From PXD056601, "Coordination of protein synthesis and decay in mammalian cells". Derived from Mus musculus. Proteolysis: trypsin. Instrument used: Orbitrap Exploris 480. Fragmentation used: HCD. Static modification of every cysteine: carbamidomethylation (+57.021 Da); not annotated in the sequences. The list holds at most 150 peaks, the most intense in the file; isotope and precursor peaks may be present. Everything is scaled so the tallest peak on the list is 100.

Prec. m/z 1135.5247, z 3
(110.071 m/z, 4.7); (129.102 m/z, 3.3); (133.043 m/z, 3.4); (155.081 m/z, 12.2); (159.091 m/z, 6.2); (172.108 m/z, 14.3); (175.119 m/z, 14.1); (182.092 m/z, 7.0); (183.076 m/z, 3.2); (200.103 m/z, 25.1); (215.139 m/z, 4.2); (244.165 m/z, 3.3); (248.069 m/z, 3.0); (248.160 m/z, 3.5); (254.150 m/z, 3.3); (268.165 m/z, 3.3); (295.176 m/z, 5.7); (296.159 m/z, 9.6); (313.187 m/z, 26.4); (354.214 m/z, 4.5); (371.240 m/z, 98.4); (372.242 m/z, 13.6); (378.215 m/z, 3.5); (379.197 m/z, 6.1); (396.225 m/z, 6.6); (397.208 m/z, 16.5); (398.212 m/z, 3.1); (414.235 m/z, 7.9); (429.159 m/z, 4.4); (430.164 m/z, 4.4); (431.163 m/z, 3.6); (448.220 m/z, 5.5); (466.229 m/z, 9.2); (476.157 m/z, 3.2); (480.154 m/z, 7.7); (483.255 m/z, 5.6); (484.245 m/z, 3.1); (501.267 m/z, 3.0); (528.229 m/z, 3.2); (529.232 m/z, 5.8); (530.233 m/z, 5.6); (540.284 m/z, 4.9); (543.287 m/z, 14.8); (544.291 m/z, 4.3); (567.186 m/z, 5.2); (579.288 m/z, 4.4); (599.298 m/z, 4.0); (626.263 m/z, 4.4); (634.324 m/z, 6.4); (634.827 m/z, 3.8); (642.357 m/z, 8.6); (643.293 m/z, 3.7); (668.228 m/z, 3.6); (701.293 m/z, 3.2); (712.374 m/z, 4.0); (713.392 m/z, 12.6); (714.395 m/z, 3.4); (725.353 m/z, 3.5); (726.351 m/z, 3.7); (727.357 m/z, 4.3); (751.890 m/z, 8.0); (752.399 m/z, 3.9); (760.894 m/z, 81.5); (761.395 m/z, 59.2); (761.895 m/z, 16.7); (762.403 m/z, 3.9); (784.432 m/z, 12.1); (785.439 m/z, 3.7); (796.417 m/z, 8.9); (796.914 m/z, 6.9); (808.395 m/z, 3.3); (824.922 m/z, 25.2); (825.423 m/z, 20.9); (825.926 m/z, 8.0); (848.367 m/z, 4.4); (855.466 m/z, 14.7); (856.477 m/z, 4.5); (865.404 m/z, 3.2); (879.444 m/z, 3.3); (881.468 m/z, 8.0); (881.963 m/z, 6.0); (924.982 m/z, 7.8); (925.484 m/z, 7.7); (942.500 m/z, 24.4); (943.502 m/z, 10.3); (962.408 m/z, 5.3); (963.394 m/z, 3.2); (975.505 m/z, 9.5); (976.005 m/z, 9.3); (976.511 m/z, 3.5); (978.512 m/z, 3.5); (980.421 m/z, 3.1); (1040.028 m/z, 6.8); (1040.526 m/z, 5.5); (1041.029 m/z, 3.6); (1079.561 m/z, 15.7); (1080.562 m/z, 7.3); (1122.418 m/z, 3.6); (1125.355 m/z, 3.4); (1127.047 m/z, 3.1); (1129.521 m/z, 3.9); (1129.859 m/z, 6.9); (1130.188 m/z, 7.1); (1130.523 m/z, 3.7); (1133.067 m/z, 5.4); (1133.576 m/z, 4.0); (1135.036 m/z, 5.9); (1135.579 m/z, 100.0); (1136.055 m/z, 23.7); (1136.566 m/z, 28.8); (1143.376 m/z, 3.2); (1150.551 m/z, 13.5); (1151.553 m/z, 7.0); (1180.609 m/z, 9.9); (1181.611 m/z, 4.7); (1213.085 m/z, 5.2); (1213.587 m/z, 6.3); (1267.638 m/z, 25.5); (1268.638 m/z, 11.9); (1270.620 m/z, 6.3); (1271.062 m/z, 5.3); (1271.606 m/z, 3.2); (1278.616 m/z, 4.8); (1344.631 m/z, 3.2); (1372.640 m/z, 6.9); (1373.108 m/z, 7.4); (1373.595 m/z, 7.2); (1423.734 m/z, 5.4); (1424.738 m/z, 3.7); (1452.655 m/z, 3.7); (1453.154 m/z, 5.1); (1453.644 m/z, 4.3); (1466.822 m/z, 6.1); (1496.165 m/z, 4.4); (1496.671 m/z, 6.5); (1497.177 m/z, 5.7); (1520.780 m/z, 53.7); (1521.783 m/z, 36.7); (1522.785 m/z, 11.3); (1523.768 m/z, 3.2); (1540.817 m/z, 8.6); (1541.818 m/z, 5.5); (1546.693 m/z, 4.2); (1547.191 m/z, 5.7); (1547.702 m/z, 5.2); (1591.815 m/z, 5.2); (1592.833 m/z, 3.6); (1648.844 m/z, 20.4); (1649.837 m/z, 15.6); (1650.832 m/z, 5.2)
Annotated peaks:
y_1 175.119
y_3 371.240
y_5 543.287
y_6 642.357
y_7 713.392
y_8 784.432
y_9 855.466
y_10 942.500
y_11 1079.561
y_11++ 540.284
y_12 1180.609
y_13 1267.638
y_13++ 634.324
y_15 1423.734
y_15++ 712.374
y_16 1520.780
y_16++ 760.894
y_17 1591.815
y_17++ 796.417
y_18 1648.844
y_18++ 824.922
y_19++ 881.468
y_20++ 924.982
y_21++ 975.505
y_22++ 1040.028
y_23++ 1133.067
y_24++ 1213.085
y_27++ 1372.640
y_28++ 1452.655
y_29++ 1496.165
y_30++ 1546.693
b_2 200.103
b_3 313.187
b_4 414.235
b_5 501.267
b_9 980.421
y_3-NH3 354.214
y_16-H2O++ 751.890
b_2-H2O 182.092
b_2-NH3 183.076
b_3-H2O 295.176
b_3-NH3 296.159
b_4-H2O 396.225
b_4-NH3 397.208
b_5-H2O 483.255
b_5-NH3 484.245
b_6-H2O 643.293
b_7-NH3 701.293
b_8-NH3 848.367
b_9-H2O 962.408
b_9-NH3 963.394
b_27-H2O++ 1373.108
a_2 172.108
parent-H2O+++ 1129.521
PG internal 155.081
LT internal 215.139
SC internal 248.069
PGV internal 254.150
CWE internal 476.157
CGFD internal 480.154
PGVSTH internal 579.288
immonium H 110.071
immonium C(cam) 133.043
immonium W 159.091
y_3 isotope 372.242
b_4-NH3 isotope 398.212
y_5 isotope 544.291
y_13++ isotope 634.827
y_7 isotope 714.395
y_16++ isotope 761.395
y_16++ 2nd isotope 761.895
y_16++ 3rd isotope 762.403
y_8 isotope 785.439
y_17++ isotope 796.914
y_18++ isotope 825.423
y_18++ 2nd isotope 825.926
y_9 isotope 856.477
y_19++ isotope 881.963
y_20++ isotope 925.484
y_10 isotope 943.502
y_21++ isotope 976.005
y_21++ 2nd isotope 976.511
y_22++ isotope 1040.526
y_22++ 2nd isotope 1041.029
y_11 isotope 1080.562
parent-H2O+++ isotope 1129.859
parent-H2O+++ 2nd isotope 1130.188
parent-H2O+++ 3rd isotope 1130.523
y_23++ isotope 1133.576
y_12 isotope 1181.611
y_24++ isotope 1213.587
y_13 isotope 1268.638
y_15 isotope 1424.738
y_28++ isotope 1453.154
y_28++ 2nd isotope 1453.644
y_29++ isotope 1496.671
y_29++ 2nd isotope 1497.177
y_16 isotope 1521.783
y_16 2nd isotope 1522.785
y_30++ isotope 1547.191
y_30++ 2nd isotope 1547.702
y_18 isotope 1649.837
y_18 2nd isotope 1650.832
Rank 1: QALTSCGFDCWETSIGAPGVSTHSAAAVGDPVR (99%)
Modified residues: only the fixed ones; Formula: C144H222N42O50S2; Calculated mass: 3403.5561 Da; Precursor error: -1.1 ppm; Explained intensity: 76%; Protein match: Mevalonate kinase (Mvk, Q9R008); Protein positions: 358-390; Species: Mus musculus; Order not fixed by the main ion series: Q1-A2, G7-D9, G19-V20, G29-D30, P31-V32